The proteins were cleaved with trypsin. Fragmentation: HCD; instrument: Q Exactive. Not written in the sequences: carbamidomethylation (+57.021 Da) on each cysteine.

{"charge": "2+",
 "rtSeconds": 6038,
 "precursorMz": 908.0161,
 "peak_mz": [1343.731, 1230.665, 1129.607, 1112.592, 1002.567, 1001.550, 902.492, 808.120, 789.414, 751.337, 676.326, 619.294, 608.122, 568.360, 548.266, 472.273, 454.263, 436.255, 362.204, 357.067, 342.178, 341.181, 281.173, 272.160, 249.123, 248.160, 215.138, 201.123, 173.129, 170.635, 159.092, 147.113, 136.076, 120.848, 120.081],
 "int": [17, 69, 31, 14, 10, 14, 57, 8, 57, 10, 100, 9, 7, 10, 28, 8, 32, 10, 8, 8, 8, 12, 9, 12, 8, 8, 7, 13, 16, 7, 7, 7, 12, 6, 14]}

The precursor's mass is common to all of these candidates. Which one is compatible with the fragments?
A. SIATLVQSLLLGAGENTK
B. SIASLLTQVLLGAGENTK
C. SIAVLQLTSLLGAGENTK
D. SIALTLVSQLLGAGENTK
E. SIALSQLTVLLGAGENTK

Answer: B (SIASLLTQVLLGAGENTK).

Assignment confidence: firm
Assigned peaks:
y(1)	147.113
y(2)	248.160
y(3)	362.204
y(5)	548.266
y(6)	619.294
y(7)	676.326
y(8)	789.414
y(9)	902.492
y(10)	1001.550
y(11)	1129.607
y(12)	1230.665
y(13)	1343.731
b(2)	201.123
b(3)	272.160
b(5)	472.273
y(11)-NH3	1112.592
b(4)-H2O	341.181
b(5)-H2O	454.263
a(2)	173.129
LT internal	215.138